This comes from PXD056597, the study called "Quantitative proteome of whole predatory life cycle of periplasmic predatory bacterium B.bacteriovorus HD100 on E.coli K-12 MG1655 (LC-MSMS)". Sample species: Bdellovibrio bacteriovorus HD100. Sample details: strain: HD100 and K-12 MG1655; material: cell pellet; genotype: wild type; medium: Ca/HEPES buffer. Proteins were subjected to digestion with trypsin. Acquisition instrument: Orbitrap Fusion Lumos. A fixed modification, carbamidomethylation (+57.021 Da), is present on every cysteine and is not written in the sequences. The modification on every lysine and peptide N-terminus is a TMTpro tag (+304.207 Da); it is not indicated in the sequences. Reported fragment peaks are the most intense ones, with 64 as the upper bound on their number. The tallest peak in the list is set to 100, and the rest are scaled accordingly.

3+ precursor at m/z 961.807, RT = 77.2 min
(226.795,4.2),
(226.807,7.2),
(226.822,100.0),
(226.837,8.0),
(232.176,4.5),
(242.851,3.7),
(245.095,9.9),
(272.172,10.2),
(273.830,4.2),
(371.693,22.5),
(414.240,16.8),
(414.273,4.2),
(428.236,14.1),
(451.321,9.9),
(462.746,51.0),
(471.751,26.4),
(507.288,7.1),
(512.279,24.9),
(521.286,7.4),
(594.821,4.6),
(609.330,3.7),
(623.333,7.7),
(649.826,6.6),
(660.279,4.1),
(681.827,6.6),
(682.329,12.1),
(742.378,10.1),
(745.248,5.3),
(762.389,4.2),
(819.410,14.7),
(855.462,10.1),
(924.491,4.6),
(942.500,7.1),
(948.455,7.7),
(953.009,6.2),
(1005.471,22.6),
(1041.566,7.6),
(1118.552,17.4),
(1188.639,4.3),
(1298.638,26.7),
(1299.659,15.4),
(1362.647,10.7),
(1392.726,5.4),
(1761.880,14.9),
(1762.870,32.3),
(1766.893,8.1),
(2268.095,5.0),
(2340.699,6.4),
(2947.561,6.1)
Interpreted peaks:
272.172	y2+
762.389	y7+
819.410	y8+
948.455	y9+
1005.471	y10+
1118.552	y11+
1362.647	y13+
681.827	y13++
742.378	b4+
371.693	b4++
855.462	b5+
428.236	b5++
942.500	b6+
471.751	b6++
1041.566	b7+
521.286	b7++
1188.639	b8+
594.821	b8++
623.333	b9++
1392.726	b10+
649.826	y13-CH4SO++
924.491	b6-H2O+
462.746	b6-H2O++
512.279	b7-H2O++
245.095	int(PM[Oxidation])
Shortlist:
1. HEGNISVFGFEPM[Oxidation]LGEGGYQAAPR	firm
Calculated mass: 2882.3982 Da
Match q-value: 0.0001
Protein's organism: Bdellovibrio bacteriovorus
Observed mass: 2882.399 Da